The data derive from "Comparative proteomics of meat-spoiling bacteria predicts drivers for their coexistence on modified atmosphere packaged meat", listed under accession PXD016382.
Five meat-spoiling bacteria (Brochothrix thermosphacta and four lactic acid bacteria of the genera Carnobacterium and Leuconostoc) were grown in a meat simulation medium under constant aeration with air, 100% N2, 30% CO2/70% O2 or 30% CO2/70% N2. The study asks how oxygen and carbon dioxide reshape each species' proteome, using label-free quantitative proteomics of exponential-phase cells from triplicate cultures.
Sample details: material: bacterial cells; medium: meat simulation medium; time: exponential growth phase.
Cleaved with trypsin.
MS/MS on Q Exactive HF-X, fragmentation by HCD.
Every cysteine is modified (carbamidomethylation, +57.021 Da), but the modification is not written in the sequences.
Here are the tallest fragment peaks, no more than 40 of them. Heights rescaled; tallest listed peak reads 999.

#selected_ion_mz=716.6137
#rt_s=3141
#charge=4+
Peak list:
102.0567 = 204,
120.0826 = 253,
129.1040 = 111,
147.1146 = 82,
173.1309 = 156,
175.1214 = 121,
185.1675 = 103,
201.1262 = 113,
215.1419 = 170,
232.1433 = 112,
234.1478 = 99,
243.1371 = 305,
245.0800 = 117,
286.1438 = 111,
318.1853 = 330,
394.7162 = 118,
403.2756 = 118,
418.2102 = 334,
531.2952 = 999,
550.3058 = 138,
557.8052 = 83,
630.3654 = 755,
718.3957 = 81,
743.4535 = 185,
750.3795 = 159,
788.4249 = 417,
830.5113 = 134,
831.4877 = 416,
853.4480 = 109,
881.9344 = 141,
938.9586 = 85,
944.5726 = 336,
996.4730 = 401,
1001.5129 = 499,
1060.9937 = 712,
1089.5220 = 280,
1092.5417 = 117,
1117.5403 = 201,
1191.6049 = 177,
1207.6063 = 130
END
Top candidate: GVEVWLDRDHPESIEGGDELVLNER
Assignment confidence: 0.90
Mods: none; Molecular formula: C123H191N35O44; Monoisotopic mass: 2862.3784 Da; Share of listed intensity explained: 56%; Bonds covered: 10 of 24; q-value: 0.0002; Taxon: Carnobacterium maltaromaticum; Measured neutral mass: 2862.426 Da; Residues whose order the peaks leave open: G1-E3, V4-H10, P11-E15, N23-E24
Ion assignments: 102.0567: imm E, 129.1040: a2, 173.1309: SI-CO internal, 175.1214: y1, 201.1262: SI internal, 215.1419: IE-CO internal, 243.1371: IE internal, 245.0800: DE internal, 286.1438: b3, 418.2102: y3, 531.2952: y4, 630.3654: y5, 743.4535: y6, 881.9344: b15(2+), 938.9586: b17(2+), 996.4730: b18(2+), 1060.9937: b19(2+), 1117.5403: b20(2+), 1207.6063: b10